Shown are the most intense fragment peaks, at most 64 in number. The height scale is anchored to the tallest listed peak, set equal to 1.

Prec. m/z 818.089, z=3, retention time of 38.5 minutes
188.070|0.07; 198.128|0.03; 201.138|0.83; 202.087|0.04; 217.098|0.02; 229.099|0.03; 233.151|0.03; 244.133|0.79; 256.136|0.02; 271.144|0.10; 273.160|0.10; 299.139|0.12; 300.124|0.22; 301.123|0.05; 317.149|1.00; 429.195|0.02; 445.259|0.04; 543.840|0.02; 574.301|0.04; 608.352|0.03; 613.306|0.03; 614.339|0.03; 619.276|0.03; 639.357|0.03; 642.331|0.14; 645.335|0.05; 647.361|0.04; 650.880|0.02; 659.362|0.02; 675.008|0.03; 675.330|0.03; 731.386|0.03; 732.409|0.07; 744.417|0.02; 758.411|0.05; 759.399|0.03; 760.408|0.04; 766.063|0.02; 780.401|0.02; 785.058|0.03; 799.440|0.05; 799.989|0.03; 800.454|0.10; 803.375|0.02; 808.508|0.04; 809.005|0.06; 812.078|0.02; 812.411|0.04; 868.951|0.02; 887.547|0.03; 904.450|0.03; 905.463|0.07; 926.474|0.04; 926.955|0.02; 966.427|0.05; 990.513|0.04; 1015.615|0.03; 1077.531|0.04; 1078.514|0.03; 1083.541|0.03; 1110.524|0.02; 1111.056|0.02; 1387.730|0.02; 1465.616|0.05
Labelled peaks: 966.43 b9, 990.51 y18++, 812.41 prec-NH3+++, 926.47 y17++, 887.55 y8, 785.06 y22+++, 608.35 y11++, 1015.62 y9, 233.15 y2, 619.28 b12++, 812.08 prec-H2O+++, 868.95 y16++, 1387.73 y13, 803.38 b8, 543.84 y10++
Best hit: VGMGQKDSYVGDEAQSKRGILTL (90%)
Molecular formula: C104H174N30O36S; Calculated monoisotopic mass: 2451.2428 Da; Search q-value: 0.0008; Measured neutral mass: 2451.245 Da

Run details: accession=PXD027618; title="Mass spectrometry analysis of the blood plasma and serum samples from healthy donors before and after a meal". The material is from Homo sapiens. Experimental condition: material: blood serum; clinical group: healthy; extract: endogenous peptides (below 10 kDa ultrafiltrate, C18 desalted). The spectra come from peptides that were not subjected to protease digestion. Data were collected on Q Exactive HF.